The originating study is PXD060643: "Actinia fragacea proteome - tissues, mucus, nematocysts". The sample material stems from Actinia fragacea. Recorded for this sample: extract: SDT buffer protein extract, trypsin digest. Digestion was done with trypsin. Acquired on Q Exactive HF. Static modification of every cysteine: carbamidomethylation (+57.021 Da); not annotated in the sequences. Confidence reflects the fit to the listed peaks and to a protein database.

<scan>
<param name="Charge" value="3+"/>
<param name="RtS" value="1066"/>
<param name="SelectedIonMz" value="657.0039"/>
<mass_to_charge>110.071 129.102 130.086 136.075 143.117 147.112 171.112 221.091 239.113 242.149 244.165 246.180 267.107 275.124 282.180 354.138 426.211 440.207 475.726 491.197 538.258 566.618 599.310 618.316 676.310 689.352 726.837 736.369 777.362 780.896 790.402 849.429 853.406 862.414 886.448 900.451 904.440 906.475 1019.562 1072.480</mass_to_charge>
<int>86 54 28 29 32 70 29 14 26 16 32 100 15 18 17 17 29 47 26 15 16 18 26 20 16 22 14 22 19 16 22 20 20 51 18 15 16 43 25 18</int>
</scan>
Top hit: VATHEFGHALGLHHTDVK
Probability: 0.99
Mods: none
Error: -3.4 ppm
Intensity explained: 76%
Protein match: 50 kDa hatching enzyme-like (LOC116289243, A0A6P8HHB5)
Position in protein: 209-226
Neutral mass: 1967.990 Da
Specificity: one end was not made by the enzyme
Fragment matches: 147.112 = y(1), 246.180 = y(2), 599.310 = y(5), 736.369 = y(6), 906.475 = y(8), 1019.562 = y(9), 780.896 = y(14)^2+, 849.429 = y(15)^2+, 566.618 = y(15)^3+, 171.112 = b(2), 538.258 = b(5), 440.207 = b(8)^2+, 475.726 = b(9)^2+, 862.414 = b(16)^2+, 129.102 = y(1)-H2O, 130.086 = y(1)-NH3, 853.406 = b(16)-H2O^2+, 143.117 = a(2), 244.165 = a(3), 239.113 = TH internal, 242.149 = ALG internal, 267.107 = HE internal, 275.124 = HH internal, 354.138 = HTD internal, 491.197 = HHTD internal, 110.071 = Imm-H